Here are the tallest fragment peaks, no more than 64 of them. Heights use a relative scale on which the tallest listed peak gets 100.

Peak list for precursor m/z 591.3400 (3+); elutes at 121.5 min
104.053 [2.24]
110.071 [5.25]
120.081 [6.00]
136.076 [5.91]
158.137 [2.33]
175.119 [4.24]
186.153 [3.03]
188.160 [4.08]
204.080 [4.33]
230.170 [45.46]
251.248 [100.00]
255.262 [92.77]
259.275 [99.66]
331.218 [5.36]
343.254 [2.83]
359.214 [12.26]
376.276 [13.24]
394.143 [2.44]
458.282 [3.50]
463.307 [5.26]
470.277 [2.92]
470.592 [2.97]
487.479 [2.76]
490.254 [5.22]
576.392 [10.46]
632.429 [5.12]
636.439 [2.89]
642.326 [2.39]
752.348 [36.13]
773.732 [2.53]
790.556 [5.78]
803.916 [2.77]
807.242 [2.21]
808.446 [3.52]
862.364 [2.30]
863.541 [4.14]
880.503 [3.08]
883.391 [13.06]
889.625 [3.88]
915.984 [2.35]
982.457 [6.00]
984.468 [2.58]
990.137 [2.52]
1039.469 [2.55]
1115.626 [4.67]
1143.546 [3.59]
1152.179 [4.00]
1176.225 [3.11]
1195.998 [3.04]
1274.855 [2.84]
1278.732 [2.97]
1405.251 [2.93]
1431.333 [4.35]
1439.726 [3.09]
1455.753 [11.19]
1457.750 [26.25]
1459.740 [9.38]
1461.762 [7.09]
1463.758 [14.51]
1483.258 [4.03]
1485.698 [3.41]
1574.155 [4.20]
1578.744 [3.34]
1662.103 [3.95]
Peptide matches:
#1 (tmt)-EMFDMVGK(tmt)K(tmt) 0.99
Modifications: a TMT 6/10/11-plex tag on the N-terminus, a TMT 6/10/11-plex tag on K8 and a TMT 6/10/11-plex tag on K9; Formula: C71[13C]12H137N14[15N]3O20S2; Species: Mytilus galloprovincialis; Observed mass: 1770.998 Da
Peak labels:
104.053 [2.24] = imm(M)
110.071 [5.25] = unassigned
120.081 [6.00] = imm(F)
136.076 [5.91] = unassigned
158.137 [2.33] = unassigned
175.119 [4.24] = unassigned
186.153 [3.03] = unassigned
188.160 [4.08] = unassigned
204.080 [4.33] = unassigned
230.170 [45.46] = cleaved tag
251.248 [100.00] = unassigned
255.262 [92.77] = unassigned
259.275 [99.66] = unassigned
331.218 [5.36] = a1
343.254 [2.83] = unassigned
359.214 [12.26] = b1
376.276 [13.24] = y1
394.143 [2.44] = unassigned
458.282 [3.50] = unassigned
463.307 [5.26] = unassigned
470.277 [2.92] = unassigned
470.592 [2.97] = unassigned
487.479 [2.76] = unassigned
490.254 [5.22] = b2
576.392 [10.46] = unassigned
632.429 [5.12] = unassigned
636.439 [2.89] = unassigned
642.326 [2.39] = unassigned
752.348 [36.13] = b4
773.732 [2.53] = unassigned
790.556 [5.78] = y3
803.916 [2.77] = unassigned
807.242 [2.21] = unassigned
808.446 [3.52] = unassigned
862.364 [2.30] = unassigned
863.541 [4.14] = unassigned
880.503 [3.08] = unassigned
883.391 [13.06] = b5
889.625 [3.88] = y4
915.984 [2.35] = unassigned
982.457 [6.00] = b6
984.468 [2.58] = unassigned
990.137 [2.52] = unassigned
1039.469 [2.55] = unassigned
1115.626 [4.67] = unassigned
1143.546 [3.59] = unassigned
1152.179 [4.00] = unassigned
1176.225 [3.11] = unassigned
1195.998 [3.04] = unassigned
1274.855 [2.84] = unassigned
1278.732 [2.97] = unassigned
1405.251 [2.93] = unassigned
1431.333 [4.35] = unassigned
1439.726 [3.09] = unassigned
1455.753 [11.19] = unassigned
1457.750 [26.25] = unassigned
1459.740 [9.38] = unassigned
1461.762 [7.09] = unassigned
1463.758 [14.51] = unassigned
1483.258 [4.03] = unassigned
1485.698 [3.41] = unassigned
1574.155 [4.20] = unassigned
1578.744 [3.34] = unassigned
1662.103 [3.95] = unassigned

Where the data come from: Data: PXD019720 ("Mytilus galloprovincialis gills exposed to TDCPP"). Material from Mytilus galloprovincialis was analysed. Recorded for this sample: run type: fraction series; material: gills; mixed conditions: control, solvent control (acetone) and TDCPP 10 µg/L at 7 and 28 days; extract: high pH reversed-phase peptide fraction; fraction: fraction 6. The peptides come from proteins digested with trypsin. Tandem mass spectra were obtained on LTQ Orbitrap Elite.